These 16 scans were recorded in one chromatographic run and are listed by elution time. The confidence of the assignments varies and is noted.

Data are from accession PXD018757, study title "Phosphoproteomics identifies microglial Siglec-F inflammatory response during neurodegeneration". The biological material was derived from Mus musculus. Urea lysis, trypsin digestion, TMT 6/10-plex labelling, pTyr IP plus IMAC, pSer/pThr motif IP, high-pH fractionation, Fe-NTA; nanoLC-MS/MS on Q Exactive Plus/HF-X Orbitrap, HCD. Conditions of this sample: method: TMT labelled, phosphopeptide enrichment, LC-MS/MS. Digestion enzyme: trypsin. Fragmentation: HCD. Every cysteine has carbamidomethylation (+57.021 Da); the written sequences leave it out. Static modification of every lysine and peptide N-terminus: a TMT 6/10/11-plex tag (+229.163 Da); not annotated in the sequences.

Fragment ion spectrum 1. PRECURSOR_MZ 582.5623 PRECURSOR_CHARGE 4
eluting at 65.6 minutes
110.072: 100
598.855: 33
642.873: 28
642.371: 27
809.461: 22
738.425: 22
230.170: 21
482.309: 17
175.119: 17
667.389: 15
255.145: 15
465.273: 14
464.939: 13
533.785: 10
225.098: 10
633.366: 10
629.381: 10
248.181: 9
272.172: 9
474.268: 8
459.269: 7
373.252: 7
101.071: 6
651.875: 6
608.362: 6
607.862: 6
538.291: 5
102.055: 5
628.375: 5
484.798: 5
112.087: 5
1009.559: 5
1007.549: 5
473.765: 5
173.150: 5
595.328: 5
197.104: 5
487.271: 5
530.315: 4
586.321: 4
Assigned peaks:
175.119: y1
272.172: y2
482.309: y4
667.389: y6
738.425: y7
809.461: y8
473.765: y9^2+
373.252: b3^2+
533.785: b6^2+
255.145: y2-NH3
484.798: b6-H3PO4^2+
598.855: b8-H3PO4^2+
642.371: b9-H3PO4^2+
197.104: int(SH-CO)
225.098: int(SH)
101.071: Q immonium
110.072: H immonium
112.087: R-NH3 immonium
230.170: tag ion
642.873: b9-H3PO4^2+ 13C
Peptide call: GTKPGS(+79.97)LDSHAAGQPLPR (probable, 90%) or GT(+79.97)KPGSLDSHAAGQPLPR (unlikely, 5%)
These differ only in where the modification sits.
Modified residues: phosphorylation on S6 | Calculated mass: 2326.2200 Da | Cleavages seen: 9 of 17

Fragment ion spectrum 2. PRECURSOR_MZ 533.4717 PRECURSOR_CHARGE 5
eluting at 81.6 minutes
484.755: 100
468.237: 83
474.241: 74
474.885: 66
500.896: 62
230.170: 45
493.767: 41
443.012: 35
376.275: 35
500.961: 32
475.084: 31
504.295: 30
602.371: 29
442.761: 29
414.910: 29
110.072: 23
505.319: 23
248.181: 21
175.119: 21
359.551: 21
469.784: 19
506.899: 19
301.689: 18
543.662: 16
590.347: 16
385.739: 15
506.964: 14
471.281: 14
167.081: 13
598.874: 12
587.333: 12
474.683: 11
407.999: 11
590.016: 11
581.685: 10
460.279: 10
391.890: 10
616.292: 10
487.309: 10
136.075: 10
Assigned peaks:
376.275: y1
505.319: y2
602.371: y3
301.689: y3^2+
385.739: b5^2+
469.784: b7^2+
487.309: y2-H2O
598.874: y7-H3PO4^2+
504.295: b8-H3PO4^2+
230.170: tag ion
Peptide call: RLPSSPAS(+79.97)PS(+79.97)PKGT(+79.97)PEK (probable, 85%) or none of these (unlikely, 15%)
Modified residues: phosphorylation on S8, phosphorylation on S10 and phosphorylation on T14 | Calculated mass: 2662.3142 Da | Cleavages seen: 5 of 16 | Organism: Mus musculus

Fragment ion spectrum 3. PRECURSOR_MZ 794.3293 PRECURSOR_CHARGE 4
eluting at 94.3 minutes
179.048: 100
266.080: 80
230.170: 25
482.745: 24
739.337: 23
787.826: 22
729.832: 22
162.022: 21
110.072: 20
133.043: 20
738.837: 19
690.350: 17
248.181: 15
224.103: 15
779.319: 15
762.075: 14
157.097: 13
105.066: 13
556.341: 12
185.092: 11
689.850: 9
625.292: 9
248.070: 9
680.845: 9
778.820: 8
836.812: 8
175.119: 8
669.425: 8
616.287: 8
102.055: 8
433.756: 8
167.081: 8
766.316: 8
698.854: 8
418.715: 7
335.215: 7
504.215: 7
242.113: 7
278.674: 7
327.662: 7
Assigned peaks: -
Peptide call: unidentified

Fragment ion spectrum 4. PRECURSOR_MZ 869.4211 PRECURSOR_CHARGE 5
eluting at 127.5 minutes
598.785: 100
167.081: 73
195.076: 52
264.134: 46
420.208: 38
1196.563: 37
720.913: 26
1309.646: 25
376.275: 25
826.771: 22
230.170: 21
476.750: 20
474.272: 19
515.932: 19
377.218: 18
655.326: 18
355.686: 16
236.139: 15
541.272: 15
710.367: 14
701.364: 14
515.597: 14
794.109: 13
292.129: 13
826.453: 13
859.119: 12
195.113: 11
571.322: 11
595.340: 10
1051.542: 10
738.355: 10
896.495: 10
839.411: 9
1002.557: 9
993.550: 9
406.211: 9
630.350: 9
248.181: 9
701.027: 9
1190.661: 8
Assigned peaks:
376.275: y1
738.355: y11^2+
710.367: b4
1196.563: b8
1051.542: y15-H3PO4^2+
230.170: tag ion
Peptide call: LVS(+79.97)TIEEDVTVEYGADIAS(+79.97)KEFGS(+79.97)GFPVRDGK (unlikely, 35%) or LVST(+79.97)IEEDVTVEYGADIAS(+79.97)KEFGS(+79.97)GFPVRDGK (unlikely, 10%) or none of these (possible, 55%)
These differ only in where the modification sits.

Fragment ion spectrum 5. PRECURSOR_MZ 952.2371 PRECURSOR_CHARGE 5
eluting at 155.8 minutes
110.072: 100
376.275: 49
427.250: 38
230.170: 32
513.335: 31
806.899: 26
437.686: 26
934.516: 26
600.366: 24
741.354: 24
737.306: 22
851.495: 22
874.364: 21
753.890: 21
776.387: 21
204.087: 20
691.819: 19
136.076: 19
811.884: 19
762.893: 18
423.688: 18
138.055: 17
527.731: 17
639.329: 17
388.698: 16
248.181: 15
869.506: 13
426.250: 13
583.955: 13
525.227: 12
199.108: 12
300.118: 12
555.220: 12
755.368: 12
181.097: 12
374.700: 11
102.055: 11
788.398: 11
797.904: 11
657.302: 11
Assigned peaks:
376.275: y1
513.335: y2
600.366: y3
811.884: y12^2+
525.227: b2
737.306: b4
874.364: b5
437.686: b5^2+
869.506: y6-H3PO4
762.893: y12-H3PO4^2+
427.250: b2-H3PO4
639.329: b4-H3PO4
776.387: b5-H3PO4
388.698: b5-H3PO4^2+
527.731: b7-H3PO4^2+
691.819: b11-H3PO4^2+
741.354: b12-H3PO4^2+
181.097: int(PT-H2O)
199.108: int(PT)
300.118: int(PSD)
102.055: E immonium
110.072: H immonium
136.076: Y immonium
230.170: tag ion
Peptide call: QS(+79.97)PDHPT(+79.97)LGASVLHITENGPTEVDYSPSDIQDS(+79.97)SLSHK (possible, 45%) or QS(+79.97)PDHPTLGAS(+79.97)VLHITENGPTEVDYSPSDIQDS(+79.97)SLSHK (unlikely, 30%) or QS(+79.97)PDHPTLGASVLHITENGPTEVDYS(+79.97)PSDIQDS(+79.97)SLSHK (unlikely, 5%) or none of these (unlikely, 20%)
These differ only in where the modification sits.
Organism: Mus musculus

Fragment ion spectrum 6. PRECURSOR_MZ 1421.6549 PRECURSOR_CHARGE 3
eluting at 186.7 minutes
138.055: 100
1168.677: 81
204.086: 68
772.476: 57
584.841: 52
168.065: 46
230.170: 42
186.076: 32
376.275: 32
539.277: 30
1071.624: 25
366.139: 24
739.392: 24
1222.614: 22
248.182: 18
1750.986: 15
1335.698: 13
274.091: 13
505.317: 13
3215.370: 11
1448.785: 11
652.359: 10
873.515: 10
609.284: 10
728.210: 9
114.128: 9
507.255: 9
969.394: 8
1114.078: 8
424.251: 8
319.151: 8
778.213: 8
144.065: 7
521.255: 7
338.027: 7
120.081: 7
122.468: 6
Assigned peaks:
376.275: y1
505.317: y2
772.476: y5
873.515: y6
1071.624: y8
1168.677: y9
584.841: y9^2+
424.251: b2
539.277: b3
652.359: b4
739.392: b5
1222.614: b10
1335.698: b11
1448.785: b12
230.170: tag ion
Peptide call: GHDLSPLASDILTNTS(+79.97)GS(+79.97)MDEGDDYLPPTTPAVEK via the M+1 peak (unlikely, 15%) or GHDLSPLASDILT(+79.97)NTS(+79.97)GSMDEGDDYLPPTTPAVEK via the M+1 peak (unlikely, 10%) or GHDLSPLASDILT(+79.97)NTSGS(+79.97)MDEGDDYLPPTTPAVEK via the M+1 peak (unlikely, 10%) or GHDLSPLASDILTNT(+79.97)SGS(+79.97)MDEGDDYLPPTTPAVEK via the M+1 peak (unlikely, 10%) or none of these (possible, 55%)
These differ only in where the modification sits.

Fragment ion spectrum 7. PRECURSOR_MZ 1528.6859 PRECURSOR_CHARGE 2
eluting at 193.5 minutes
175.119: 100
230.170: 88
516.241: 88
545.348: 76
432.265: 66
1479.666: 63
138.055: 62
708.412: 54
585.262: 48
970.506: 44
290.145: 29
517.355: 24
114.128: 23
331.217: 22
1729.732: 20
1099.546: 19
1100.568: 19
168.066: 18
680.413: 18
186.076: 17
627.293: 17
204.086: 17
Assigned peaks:
175.119: y1
290.145: y2
516.241: y4
331.217: b1
432.265: b2
545.348: b3
708.412: b4
970.506: b6
1099.546: b7
585.262: y5-H3PO4
517.355: a3
680.413: a4
230.170: tag ion
Peptide call: TTLYFDEEPELEMESLTDS(+79.97)PEDR via the M+1 peak (confident, 98%)
Modified residues: phosphorylation on S19 | Calculated mass: 3054.3144 Da | Cleavages seen: 9 of 22 | Organism: Mus musculus

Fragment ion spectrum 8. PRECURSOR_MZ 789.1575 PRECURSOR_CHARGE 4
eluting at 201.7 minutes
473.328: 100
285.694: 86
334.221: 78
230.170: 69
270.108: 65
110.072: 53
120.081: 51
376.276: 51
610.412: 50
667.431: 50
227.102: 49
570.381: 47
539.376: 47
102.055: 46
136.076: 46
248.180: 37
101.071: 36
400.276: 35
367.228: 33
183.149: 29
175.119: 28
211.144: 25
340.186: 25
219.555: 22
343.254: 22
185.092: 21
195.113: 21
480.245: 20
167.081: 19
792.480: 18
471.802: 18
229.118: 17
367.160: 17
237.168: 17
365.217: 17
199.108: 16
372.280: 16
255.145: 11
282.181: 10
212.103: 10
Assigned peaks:
376.276: y1
473.328: y2
237.168: y2^2+
570.381: y3
285.694: y3^2+
667.431: y4
334.221: y4^2+
400.276: b2
610.412: b4
372.280: a2
270.108: int(PGD)
340.186: int(PEL)
367.160: int(PGDP)
480.245: int(PGDPL)
102.055: E immonium
230.170: tag ion
Peptide call: GIPLPT(+79.97)GDTS(+79.97)PEPELLPGDPLPPPK via the M+1 peak (possible, 55%) or GIPLPTGDT(+79.97)S(+79.97)PEPELLPGDPLPPPK via the M+1 peak (unlikely, 25%) or GIPLPT(+79.97)GDT(+79.97)SPEPELLPGDPLPPPK via the M+1 peak (unlikely, 10%)
These differ only in where the modification sits.
Organism: Mus musculus

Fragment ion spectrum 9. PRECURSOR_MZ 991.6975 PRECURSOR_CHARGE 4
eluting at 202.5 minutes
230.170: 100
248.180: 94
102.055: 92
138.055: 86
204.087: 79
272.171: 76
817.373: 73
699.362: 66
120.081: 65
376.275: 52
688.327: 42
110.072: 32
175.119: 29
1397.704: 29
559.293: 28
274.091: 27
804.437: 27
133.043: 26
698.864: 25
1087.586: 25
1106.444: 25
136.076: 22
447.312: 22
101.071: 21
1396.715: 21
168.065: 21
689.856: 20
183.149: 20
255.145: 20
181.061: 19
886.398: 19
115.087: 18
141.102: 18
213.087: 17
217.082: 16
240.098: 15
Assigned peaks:
175.119: y1
272.171: y2
1087.586: y10
1396.715: y13
698.864: y13^2+
559.293: b3
688.327: b4
817.373: b5
1106.444: b7
255.145: y2-NH3
689.856: y13-H2O^2+
102.055: E immonium
120.081: F immonium
133.043: C(cam) immonium
136.076: Y immonium
230.170: tag ion
699.362: y13^2+ 13C
Peptide call: AEEEECENDGVGGSLLCSY(+79.97)GTPPDSPGNLLSFPR via the M+1 peak (unlikely, 35%) or AEEEECENDGVGGSLLCSYGT(+79.97)PPDSPGNLLSFPR via the M+1 peak (unlikely, 10%) or AEEEECENDGVGGS(+79.97)LLCSYGTPPDSPGNLLSFPR via the M+1 peak (unlikely, 5%) or AEEEECENDGVGGSLLCS(+79.97)YGTPPDSPGNLLSFPR via the M+1 peak (unlikely, 5%) or none of these (possible, 45%)
These differ only in where the modification sits.

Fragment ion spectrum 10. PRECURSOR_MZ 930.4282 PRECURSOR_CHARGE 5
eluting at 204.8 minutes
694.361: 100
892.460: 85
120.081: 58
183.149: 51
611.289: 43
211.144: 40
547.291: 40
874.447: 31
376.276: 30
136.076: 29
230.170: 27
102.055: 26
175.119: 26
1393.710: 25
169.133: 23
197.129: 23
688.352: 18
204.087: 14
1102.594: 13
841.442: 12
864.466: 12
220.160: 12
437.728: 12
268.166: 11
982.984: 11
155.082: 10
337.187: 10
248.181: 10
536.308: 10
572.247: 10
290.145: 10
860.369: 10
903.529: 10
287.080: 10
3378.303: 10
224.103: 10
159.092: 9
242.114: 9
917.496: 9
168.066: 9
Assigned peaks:
175.119: y1
290.145: y2
611.289: y5
547.291: b3
694.361: b4
892.460: b6
1102.594: b8
1393.710: b11
874.447: b6-H2O
864.466: a6
155.082: int(GP)
169.133: int(PV-CO)
183.149: int(PL-CO)
197.129: int(PV)
211.144: int(PL)
224.103: int(SGP-H2O)
242.114: int(SGP)
268.166: int(GPL)
536.308: int(PLEPV)
572.247: int(PVACGS)
102.055: E immonium
120.081: F immonium
230.170: tag ion
Peptide call: TSEFPTPLFSGPLEPVACGSVISEGS(+79.97)PLTEQEESS(+79.97)PSHDR via the M+1 peak (unlikely, 20%) or TSEFPTPLFSGPLEPVACGSVIS(+79.97)EGSPLTEQEESS(+79.97)PSHDR via the M+1 peak (unlikely, 5%) or TSEFPTPLFSGPLEPVACGS(+79.97)VISEGSPLTEQEESS(+79.97)PSHDR via the M+1 peak (unlikely, 5%) or TSEFPTPLFSGPLEPVACGSVISEGSPLTEQEES(+79.97)S(+79.97)PSHDR via the M+1 peak (unlikely, 5%) or none of these (likely, 65%)
These differ only in where the modification sits.

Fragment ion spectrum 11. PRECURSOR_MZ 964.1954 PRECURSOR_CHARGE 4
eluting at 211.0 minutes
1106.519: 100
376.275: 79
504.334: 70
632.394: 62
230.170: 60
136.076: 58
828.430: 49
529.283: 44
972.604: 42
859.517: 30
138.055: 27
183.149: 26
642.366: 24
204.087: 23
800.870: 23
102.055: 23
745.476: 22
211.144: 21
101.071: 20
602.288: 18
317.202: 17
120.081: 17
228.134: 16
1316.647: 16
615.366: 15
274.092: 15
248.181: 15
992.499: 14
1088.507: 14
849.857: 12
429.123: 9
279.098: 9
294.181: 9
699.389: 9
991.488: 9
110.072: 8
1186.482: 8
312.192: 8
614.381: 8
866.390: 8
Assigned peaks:
376.275: y1
504.334: y2
632.394: y3
745.476: y4
859.517: y5
972.604: y6
317.202: b1
529.283: b3
642.366: b4
699.389: b5
828.430: b6
991.488: b7
1106.519: b8
1316.647: b10
614.381: y3-H2O
615.366: y3-NH3
1088.507: b8-H2O
183.149: int(PL-CO)
211.144: int(PL)
228.134: int(LN)
279.098: int(YD)
294.181: int(PLT-H2O)
312.192: int(PLT)
101.071: Q immonium
102.055: E immonium
136.076: Y immonium
230.170: tag ion
992.499: b7 13C
Peptide call: SPDLGEYDPLTQADS(+79.97)DES(+79.97)EDDLVLNLQQK via the M+1 peak (possible, 55%) or SPDLGEYDPLT(+79.97)QADS(+79.97)DESEDDLVLNLQQK via the M+1 peak (unlikely, 20%) or SPDLGEYDPLT(+79.97)QADSDES(+79.97)EDDLVLNLQQK via the M+1 peak (unlikely, 20%)
These differ only in where the modification sits.
Organism: Mus musculus

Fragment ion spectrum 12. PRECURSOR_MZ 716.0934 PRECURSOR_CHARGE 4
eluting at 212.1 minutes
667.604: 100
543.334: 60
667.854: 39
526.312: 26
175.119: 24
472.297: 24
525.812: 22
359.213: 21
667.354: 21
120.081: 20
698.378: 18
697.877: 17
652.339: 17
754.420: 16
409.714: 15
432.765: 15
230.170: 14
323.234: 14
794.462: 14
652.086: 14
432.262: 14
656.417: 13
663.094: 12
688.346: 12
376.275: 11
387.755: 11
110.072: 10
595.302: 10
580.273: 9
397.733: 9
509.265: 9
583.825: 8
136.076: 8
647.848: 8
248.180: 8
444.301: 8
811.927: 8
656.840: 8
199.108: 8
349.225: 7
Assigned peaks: -
Peptide call: none found

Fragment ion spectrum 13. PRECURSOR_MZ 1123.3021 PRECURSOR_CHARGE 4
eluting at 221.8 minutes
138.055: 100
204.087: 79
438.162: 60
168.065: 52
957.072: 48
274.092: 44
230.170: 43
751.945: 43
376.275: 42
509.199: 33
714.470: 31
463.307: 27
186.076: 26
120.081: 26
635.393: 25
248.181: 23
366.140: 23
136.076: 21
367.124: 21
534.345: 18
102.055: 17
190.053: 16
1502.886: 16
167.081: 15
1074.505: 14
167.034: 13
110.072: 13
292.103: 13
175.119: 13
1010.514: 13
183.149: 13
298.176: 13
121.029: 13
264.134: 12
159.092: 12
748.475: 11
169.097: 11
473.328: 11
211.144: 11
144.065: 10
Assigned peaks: -
Peptide call: no reliable match

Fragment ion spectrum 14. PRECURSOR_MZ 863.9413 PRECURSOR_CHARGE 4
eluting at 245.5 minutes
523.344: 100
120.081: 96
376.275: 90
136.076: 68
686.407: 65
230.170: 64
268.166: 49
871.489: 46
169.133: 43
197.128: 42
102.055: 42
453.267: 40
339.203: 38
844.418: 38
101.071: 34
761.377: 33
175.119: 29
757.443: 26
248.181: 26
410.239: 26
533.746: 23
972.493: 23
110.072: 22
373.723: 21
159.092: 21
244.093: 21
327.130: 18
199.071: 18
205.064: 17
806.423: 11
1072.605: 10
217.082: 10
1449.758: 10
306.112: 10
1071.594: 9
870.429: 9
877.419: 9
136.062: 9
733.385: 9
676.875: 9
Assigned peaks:
376.275: y1
523.344: y2
686.407: y3
757.443: y4
871.489: y5
1071.594: y7
761.377: b5
453.267: b3-H3PO4
844.418: b6-H2O
733.385: a5
169.133: int(PV-CO)
197.128: int(PV)
199.071: int(DT-H2O)
205.064: int(M(+15.99)G)
217.082: int(DT)
244.093: int(QD)
268.166: int(PVA)
306.112: int(TM(+15.99)G)
339.203: int(PVAA)
410.239: int(PVAAA)
101.071: Q immonium
102.055: E immonium
120.081: F immonium
136.076: Y immonium
230.170: tag ion
1072.605: y7 13C
Peptide call: GPS(+79.97)PLTM(+15.99)GAQDTLPVAAAFTETVNAYFK via the M+1 peak (probable, 85%) or none of these (unlikely, 15%)
Modified residues: phosphorylation on S3 and oxidation on M7 | Calculated mass: 3450.7188 Da | Cleavages seen: 7 of 27 | Organism: Mus musculus

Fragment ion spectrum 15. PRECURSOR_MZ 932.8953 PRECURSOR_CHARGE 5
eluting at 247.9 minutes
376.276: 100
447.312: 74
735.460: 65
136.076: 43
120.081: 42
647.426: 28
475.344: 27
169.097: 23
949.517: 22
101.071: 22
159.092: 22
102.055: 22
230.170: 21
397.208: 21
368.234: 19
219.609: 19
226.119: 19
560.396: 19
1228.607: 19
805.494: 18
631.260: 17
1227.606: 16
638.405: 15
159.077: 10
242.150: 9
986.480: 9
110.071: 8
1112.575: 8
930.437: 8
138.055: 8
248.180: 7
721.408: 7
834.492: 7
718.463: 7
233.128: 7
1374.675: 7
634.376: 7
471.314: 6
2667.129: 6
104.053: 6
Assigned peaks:
376.276: y1
475.344: y2
638.405: y3
735.460: y4
368.234: y4^2+
471.314: b2
634.376: b3
721.408: b4
834.492: b5
949.517: b6
1112.575: b7
1227.606: b8
1374.675: b9
159.077: int(GT)
169.097: int(PA)
242.150: int(QL)
397.208: int(PALD)
101.071: Q immonium
102.055: E immonium
104.053: M immonium
120.081: F immonium
136.076: Y immonium
230.170: tag ion
1228.607: b8 13C
Peptide call: LQYSLDYDFQNNQLLVGIIQAAELPALDMGGTSDPYVK via the M+2 peak (possible, 60%) or LQYSLDYDFQN(+0.98)NQLLVGIIQAAELPALDMGGTSDPYVK via the M+1 peak (unlikely, 10%) or LQYSLDYDFQNN(+0.98)QLLVGIIQAAELPALDMGGTSDPYVK via the M+1 peak (unlikely, 10%) or none of these (unlikely, 20%)
Deamidation and a 13C precursor both add about 1 Da.

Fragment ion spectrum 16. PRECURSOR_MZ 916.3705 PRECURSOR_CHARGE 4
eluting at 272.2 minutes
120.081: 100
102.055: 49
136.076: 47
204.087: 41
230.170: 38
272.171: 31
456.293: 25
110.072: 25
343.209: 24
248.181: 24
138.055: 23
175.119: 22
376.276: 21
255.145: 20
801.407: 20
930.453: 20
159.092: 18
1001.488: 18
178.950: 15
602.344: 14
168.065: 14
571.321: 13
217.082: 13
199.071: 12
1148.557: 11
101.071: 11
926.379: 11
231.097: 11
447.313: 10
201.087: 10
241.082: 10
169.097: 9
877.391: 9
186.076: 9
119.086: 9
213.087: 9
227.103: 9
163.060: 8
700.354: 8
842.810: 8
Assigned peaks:
175.119: y1
272.171: y2
343.209: y3
456.293: y4
571.321: y5
801.407: y7
930.453: y8
1001.488: y9
1148.557: y10
602.344: b3
255.145: y2-NH3
169.097: int(AP)
199.071: int(TD-H2O)
201.087: int(AE)
213.087: int(ET-H2O)
217.082: int(TD)
231.097: int(ET)
102.055: E immonium
110.072: H immonium
120.081: F immonium
136.076: Y immonium
230.170: tag ion
Peptide call: RTDS(+79.97)THS(+79.97)SNES(+79.97)EYTFSSEFAETEDIAPR (unlikely, 5%) or RTDS(+79.97)THS(+79.97)SNESEYTFS(+79.97)SEFAETEDIAPR (unlikely, 5%) or RTDS(+79.97)THS(+79.97)SNESEYTFSS(+79.97)EFAETEDIAPR (unlikely, 5%) or RTDS(+79.97)T(+79.97)HSSNES(+79.97)EYTFSSEFAETEDIAPR (unlikely, 5%) or none of these (likely, 80%)
These differ only in where the modification sits.